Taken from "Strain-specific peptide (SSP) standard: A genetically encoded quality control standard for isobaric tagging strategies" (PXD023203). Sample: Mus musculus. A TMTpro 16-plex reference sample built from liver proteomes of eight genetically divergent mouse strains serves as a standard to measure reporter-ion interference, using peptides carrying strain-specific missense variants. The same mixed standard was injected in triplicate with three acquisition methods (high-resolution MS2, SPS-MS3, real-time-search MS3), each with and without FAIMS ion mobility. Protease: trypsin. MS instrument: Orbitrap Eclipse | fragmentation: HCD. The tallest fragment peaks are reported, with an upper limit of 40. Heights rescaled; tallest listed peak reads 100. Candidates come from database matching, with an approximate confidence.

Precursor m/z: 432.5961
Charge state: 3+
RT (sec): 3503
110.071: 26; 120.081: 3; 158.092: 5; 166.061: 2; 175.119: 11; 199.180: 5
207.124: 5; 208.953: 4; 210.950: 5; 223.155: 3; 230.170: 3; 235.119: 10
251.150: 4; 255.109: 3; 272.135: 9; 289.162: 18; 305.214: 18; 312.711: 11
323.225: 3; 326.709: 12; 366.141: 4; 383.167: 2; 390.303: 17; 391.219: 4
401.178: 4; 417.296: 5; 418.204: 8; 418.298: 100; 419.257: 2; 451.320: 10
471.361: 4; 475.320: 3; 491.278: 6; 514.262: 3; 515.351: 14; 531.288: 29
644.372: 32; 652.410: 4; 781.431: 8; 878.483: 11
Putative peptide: (+304.21)-LPHLIENR, high
Modified residues: a TMTpro tag on the N-terminus
Mass error: -1.3 ppm
Backbone bonds with an ion: 7 of 7
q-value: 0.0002
Protein match: Indoleamine 2,3-dioxygenase 2 (Ido2, Q8R0V5)
Location: 50-57
Taxon: Mus musculus
Precursor neutral mass: 1294.766 Da
Peak annotations: 110.071 = Imm-H, 158.092 = y1-17, 175.119 = y1, 207.124 = internal-PH-28, 223.155 = internal-HL-28, 235.119 = internal-PH, 251.150 = internal-HL, 272.135 = y2-17, 289.162 = y2, 305.214 = whole tag, 326.709 = b3^2, 390.303 = a1, 391.219 = y6^2, 401.178 = y3-17, 418.204 = y3, 418.298 = b1, 514.262 = y4-17, 515.351 = b2, 531.288 = y4, 644.372 = y5, 652.410 = b3, 781.431 = y6, 878.483 = y7